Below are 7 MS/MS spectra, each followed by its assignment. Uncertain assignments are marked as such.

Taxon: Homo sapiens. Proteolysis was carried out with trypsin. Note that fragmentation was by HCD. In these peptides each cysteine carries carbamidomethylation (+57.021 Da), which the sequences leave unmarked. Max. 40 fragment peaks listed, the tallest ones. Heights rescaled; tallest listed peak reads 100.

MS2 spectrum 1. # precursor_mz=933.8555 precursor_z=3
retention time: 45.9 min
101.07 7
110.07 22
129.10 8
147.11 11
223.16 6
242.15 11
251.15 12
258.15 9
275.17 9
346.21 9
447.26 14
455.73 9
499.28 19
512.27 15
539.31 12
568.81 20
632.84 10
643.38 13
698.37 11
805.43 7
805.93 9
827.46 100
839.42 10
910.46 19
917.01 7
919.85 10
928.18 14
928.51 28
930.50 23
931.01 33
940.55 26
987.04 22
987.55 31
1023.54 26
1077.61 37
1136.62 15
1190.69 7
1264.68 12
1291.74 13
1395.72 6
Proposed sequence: [Carbamyl]-RWLPAGDALLQMITIHLPSPVTAQK (prob. 99%)
Mods: carbamylation on the N-terminus; Measured neutral mass: 2798.545 Da; Stretches of unproven order: R1-L3, P4-D7, P18-S19, P20-V21
Assigned peaks: y8 = 827.46, y10 = 1077.61, b16++ 13C = 931.01, b17++ 13C = 987.55, p-NH3+++ 13C = 928.51, y9 = 940.55, b9 = 1023.54, b16++ = 930.50, H immonium = 110.07, b17++ = 987.04, b10++ = 568.81, b3 = 499.28, b8 = 910.46, b10 = 1136.62, b9++ = 512.27, y4 = 447.26, p-NH3+++ = 928.18, y12 = 1291.74, y6 = 643.38, b11 = 1264.68, y10++ = 539.31, int. IH = 251.15, b12++ = 698.37, int. LQ = 242.15, y1 = 147.11, b7 = 839.42, b11++ = 632.84, b8++ = 455.73, y3 = 346.21, b14++ 13C = 805.93, y2 = 275.17, y2-NH3 = 258.15, y1-H2O = 129.10, y11 = 1190.69, b14++ = 805.43, Q immonium = 101.07, b12 = 1395.72, int. IH-CO = 223.16

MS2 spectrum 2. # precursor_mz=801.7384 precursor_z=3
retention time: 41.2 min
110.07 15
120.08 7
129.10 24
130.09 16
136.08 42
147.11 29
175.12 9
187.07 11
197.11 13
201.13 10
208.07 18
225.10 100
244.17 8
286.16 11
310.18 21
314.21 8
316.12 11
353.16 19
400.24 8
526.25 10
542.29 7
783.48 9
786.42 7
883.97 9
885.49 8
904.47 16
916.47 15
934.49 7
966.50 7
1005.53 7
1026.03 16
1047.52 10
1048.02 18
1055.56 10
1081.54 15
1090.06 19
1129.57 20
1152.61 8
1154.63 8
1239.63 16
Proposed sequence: SHQGLDRQELSFAARSFYYK (prob. 90%)
Mods: none; Measured neutral mass: 2402.193 Da; Stretches of unproven order: S1-H2, G4-E9, A14-Y18
Assigned peaks: b2 = 225.10, Y immonium = 136.08, y1 = 147.11, y1-H2O = 129.10, y2 = 310.18, b3 = 353.16, y18++ = 1090.06, b18++ 13C = 1048.02, y17++ = 1026.03, y1-NH3 = 130.09, y10 = 1239.63, H immonium = 110.07, y7-H2O = 916.47, y18-NH3++ = 1081.54, a2 = 197.11, int. LS = 201.13, b18++ = 1047.52, b9++ = 526.25, y9 = 1152.61, F immonium = 120.08, y8 = 1005.53, y7 = 934.49

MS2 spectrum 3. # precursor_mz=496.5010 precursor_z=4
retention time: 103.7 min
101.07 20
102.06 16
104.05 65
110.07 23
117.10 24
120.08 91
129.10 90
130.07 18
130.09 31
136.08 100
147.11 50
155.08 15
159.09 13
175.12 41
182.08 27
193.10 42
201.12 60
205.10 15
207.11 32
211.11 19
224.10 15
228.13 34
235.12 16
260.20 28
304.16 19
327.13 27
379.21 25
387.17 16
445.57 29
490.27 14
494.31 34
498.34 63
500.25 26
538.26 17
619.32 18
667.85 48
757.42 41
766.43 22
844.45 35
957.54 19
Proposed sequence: YGPSLMPGGN[Deamidated]KEAWPHIK (prob. 90%)
Mods: deamidation on N10; Measured neutral mass: 1981.975 Da; Stretches of unproven order: Y1-M6, G8-W14, P15-H16
Assigned peaks: Y immonium = 136.08, y1-H2O = 129.10, M immonium = 104.05, y1 = 147.11, y12++ = 667.85, a2 = 193.10, y4 = 494.31, y1-NH3 = 130.09, y12+++ = 445.57, y2 = 260.20, int. PGGN[Deamidated] = 327.13, b5-H2O = 500.25, H immonium = 110.07, y11++ = 619.32, b4-H2O = 387.17, E immonium = 102.06, W immonium = 159.09

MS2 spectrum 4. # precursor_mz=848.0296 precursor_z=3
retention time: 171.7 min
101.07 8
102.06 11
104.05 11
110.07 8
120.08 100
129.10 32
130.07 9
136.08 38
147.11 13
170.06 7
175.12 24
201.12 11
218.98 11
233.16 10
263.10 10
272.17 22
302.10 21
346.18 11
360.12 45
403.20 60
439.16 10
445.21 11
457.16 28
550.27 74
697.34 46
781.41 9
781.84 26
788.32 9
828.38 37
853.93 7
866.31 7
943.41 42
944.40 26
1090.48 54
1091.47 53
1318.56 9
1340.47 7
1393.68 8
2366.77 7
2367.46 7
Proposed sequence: EGGSGSPSFSSPM[Oxidation]DIFDMFFGGGGR (prob. 90%)
Mods: oxidation on M13; Measured neutral mass: 2541.067 Da; Stretches of unproven order: E1-S11, P12-I15
Assigned peaks: F immonium = 120.08, y6 = 550.27, y5 = 403.20, y10 = 1090.48, y7 = 697.34, int. PM[Oxidation]D = 360.12, y9 = 943.41, y8 = 828.38, b6-H2O = 457.16, y14++ = 781.84, y1 = 175.12, a1 = 102.06, M immonium = 104.05, y4 = 346.18, int. FD = 263.10, b9-H2O = 788.32

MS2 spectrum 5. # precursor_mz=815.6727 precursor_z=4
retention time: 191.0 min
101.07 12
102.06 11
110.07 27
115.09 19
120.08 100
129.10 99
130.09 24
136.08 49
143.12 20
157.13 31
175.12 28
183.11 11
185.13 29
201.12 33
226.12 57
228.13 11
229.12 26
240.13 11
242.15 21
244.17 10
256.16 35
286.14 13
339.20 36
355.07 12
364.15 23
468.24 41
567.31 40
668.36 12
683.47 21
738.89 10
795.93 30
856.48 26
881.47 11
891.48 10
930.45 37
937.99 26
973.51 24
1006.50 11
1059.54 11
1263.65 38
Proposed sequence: GVPQIEVTFDIDAN[Deamidated]GILNVSAVDKSTGKENK (prob. 50%); alternatively GVPQIEVTFDIDANGILN[Deamidated]VSAVDKSTGKENK (prob. 10%)
Measured neutral mass: 3258.662 Da
Assigned peaks for the first candidate: F immonium = 120.08, a2 = 129.10, int. PQIE = 468.24, int. PQIEV = 567.31, y12 = 1263.65, int. PQI = 339.20, y18++ = 937.99, y1-NH3 = 130.09, y19++ = 973.51, int. TFD = 364.15, int. N[Deamidated]GI = 286.14, Q immonium = 101.07, y9 = 1006.50, E immonium = 102.06, y14++ = 738.89, y8 = 891.48

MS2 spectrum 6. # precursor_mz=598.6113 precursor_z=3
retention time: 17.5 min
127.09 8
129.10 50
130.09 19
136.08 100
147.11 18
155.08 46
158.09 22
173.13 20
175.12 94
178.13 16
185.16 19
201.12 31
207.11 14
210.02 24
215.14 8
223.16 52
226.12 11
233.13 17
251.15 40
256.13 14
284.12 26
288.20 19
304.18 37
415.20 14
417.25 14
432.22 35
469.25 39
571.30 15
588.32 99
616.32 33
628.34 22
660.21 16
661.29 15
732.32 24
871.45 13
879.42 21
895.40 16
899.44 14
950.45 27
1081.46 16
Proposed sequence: [Carbamyl]-LASPGFPGEYANDQER (prob. 90%)
Mods: carbamylation on the N-terminus; Measured neutral mass: 1792.812 Da; Stretches of unproven order: L1-P7, G8-E9, N12-D13, Q14-E15
Assigned peaks: Y immonium = 136.08, y1 = 175.12, a1 = 129.10, y3 = 432.22, int. PGE = 284.12, y6 = 732.32, y1-NH3 = 158.09, y7 = 895.40, y9 = 1081.46, y5 = 661.29, b9 = 899.44, y3-NH3 = 415.20, int. ASP = 256.13

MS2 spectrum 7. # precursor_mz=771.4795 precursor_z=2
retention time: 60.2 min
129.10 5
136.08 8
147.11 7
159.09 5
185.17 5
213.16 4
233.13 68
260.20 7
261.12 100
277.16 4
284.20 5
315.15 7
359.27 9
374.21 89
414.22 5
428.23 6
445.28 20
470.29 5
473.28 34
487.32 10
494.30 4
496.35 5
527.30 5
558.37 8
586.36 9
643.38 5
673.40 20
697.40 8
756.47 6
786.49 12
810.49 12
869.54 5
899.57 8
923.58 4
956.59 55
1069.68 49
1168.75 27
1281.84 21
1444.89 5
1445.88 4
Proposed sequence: PYLVLGLLWQVIK (prob. 99%)
Mods: none; Measured neutral mass: 1540.944 Da; Stretches of unproven order: none
Assigned peaks: b2 = 261.12, b3 = 374.21, a2 = 233.13, y8 = 956.59, y9 = 1069.68, b4 = 473.28, y10 = 1168.75, y11 = 1281.84, a4 = 445.28, y5 = 673.40, y6 = 786.49, y4 = 487.32, b5 = 586.36, y3 = 359.27, a5 = 558.37, y7 = 899.57, Y immonium = 136.08, y1 = 147.11, int. WQ = 315.15, y2 = 260.20, b7 = 756.47, int. LWQ = 428.23, b6 = 643.38, int. WQV = 414.22, y12 = 1444.89, int. LWQV = 527.30, W immonium = 159.09, int. LGL = 284.20, int. LV-CO = 185.17, y1-H2O = 129.10, int. YL = 277.16, int. LV = 213.16